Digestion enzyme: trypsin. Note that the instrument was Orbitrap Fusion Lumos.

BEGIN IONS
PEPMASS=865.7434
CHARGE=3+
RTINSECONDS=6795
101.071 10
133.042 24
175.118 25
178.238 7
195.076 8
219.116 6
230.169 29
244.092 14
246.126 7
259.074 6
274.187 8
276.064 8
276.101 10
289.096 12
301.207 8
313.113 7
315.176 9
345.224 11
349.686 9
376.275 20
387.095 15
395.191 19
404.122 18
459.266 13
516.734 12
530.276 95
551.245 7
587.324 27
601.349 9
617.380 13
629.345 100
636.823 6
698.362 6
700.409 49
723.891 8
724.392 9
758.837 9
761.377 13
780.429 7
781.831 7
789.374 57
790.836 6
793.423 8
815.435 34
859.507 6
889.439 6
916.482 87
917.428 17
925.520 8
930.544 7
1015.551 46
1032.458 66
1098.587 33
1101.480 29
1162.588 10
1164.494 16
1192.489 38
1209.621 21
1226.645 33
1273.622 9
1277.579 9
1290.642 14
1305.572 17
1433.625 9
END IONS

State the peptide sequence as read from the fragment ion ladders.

The precursor sits at m/z 865.7434 with charge 3+, so the neutral mass is 2594.208 Da.

The y series is read from the C-terminus and starts from water plus a proton (19.018):
y1 175.118: +156.100 = R
y2 274.187: +99.069 = V
y3 345.224: +71.037 = A
y4 459.266: +114.042 = N
y5 587.324: +128.058 = Q
y6 700.409: +113.085 = L/I
y7 815.435: +115.026 = D
y8 916.482: +101.047 = T
y9 1015.551: +99.069 = V
y10 1162.588: +147.037 = M(+15.99)
y11 1290.642: +128.054 = Q
Step from the final y ion to the whole peptide (MH+): 1304.57 = an unread stretch

b ladder, starting at 1.007 for a proton, read from the N-terminus:
b1 301.207: +300.200 = A with the terminal +229.16
b? 530.276: +229.069 = a gap (could be D + N, in either order)
b? 629.345: +99.069 = V
b? 789.374: +160.029 = C(+57.02)
b? 917.428: +128.054 = Q
b? 1032.458: +115.030 = D
b? 1192.489: +160.031 = C(+57.02)
b? 1305.572: +113.083 = L/I
b? 1433.625: +128.053 = Q

The steps fix [TMT6plex]-A[gap 229.069]VC[Carbamidomethyl]QDC[Carbamidomethyl]LQM[Oxidation]VTDLQNAVR, where a mass stands for residues that they leave open. I and L are not distinguished.

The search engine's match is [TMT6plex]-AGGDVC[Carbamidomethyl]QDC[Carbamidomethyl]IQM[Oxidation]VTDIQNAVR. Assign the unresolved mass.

229.069: GGD, 229.070 by calculation
Whole peptide: calculated 2594.209 Da, measured 2594.208.

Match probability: 99%
Fragment ions: 101.071 [imm Q] | 133.042 [imm C(cam)] | 175.118 [y1+] | 230.169 [cleaved tag] | 244.092 [QD internal] | 274.187 [y2+] | 276.064 [DC[Carbamidomethyl] internal] | 276.101 [QM[Oxidation] internal] | 289.096 [C[Carbamidomethyl]Q internal] | 301.207 [b1+] | 345.224 [y3+] | 404.122 [C[Carbamidomethyl]QD internal] | 459.266 [y4+] | 530.276 [b4+] | 587.324 [y5+] | 601.349 [a5+] | 629.345 [b5+] | 636.823 [y11-H2O++] | 700.409 [y6+] | 761.377 [a6+] | 789.374 [b6+] | 815.435 [y7+] | 889.439 [a7+] | 916.482 [y8+] | 917.428 [b7+] | 1015.551 [y9+] | 1032.458 [b8+] | 1098.587 [y10-CH4SO+] | 1162.588 [y10+] | 1164.494 [a9+] | 1192.489 [b9+] | 1226.645 [y11-CH4SO+] | 1273.622 [y11-NH3+] | 1277.579 [a10+] | 1290.642 [y11+] | 1305.572 [b10+] | 1433.625 [b11+]